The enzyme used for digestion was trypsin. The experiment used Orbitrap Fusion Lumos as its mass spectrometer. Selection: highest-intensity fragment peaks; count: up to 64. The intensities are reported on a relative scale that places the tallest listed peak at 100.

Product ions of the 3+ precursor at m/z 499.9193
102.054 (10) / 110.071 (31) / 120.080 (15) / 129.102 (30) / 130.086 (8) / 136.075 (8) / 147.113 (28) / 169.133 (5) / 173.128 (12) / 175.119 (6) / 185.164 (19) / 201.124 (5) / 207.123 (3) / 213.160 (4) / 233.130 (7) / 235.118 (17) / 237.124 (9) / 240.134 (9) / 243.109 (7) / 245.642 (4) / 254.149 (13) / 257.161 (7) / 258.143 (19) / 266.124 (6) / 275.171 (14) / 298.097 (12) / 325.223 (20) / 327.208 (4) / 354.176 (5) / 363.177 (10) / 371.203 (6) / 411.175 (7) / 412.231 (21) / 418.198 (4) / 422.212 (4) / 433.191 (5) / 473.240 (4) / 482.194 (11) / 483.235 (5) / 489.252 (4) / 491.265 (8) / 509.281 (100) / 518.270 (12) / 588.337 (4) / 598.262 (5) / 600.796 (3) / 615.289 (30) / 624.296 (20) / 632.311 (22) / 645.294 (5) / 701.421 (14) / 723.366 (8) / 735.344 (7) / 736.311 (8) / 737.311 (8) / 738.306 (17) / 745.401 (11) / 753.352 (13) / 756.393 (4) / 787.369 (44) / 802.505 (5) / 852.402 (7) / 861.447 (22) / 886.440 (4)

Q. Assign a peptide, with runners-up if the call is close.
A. KNQFNLEDPHQK (very strong)

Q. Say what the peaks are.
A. 147.113 = y(1), 275.171 = y(2), 412.231 = y(3), 509.281 = y(4), 753.352 = y(6), 371.203 = b(3), 518.270 = b(4), 632.311 = b(5), 745.401 = b(6), 129.102 = y(1)-H2O, 130.086 = y(1)-NH3, 257.161 = y(2)-H2O, 258.143 = y(2)-NH3, 735.344 = y(6)-H2O, 354.176 = b(3)-NH3, 615.289 = b(5)-NH3, 207.123 = PH-CO internal, 235.118 = PH internal, 243.109 = NQ internal, 266.124 = HQ internal, 363.177 = PHQ internal, 102.054 = immonium E, 110.071 = immonium H, 120.080 = immonium F
Further peaks fit a co-eluting peptide: HC(+57.02)LVNVEK, charge 2, m/z 499.76; its peaks: 298.097 = b(2), 588.337 = y(5), 624.296 = b(5), 701.421 = y(6), 852.402 = b(7), 861.447 = y(7)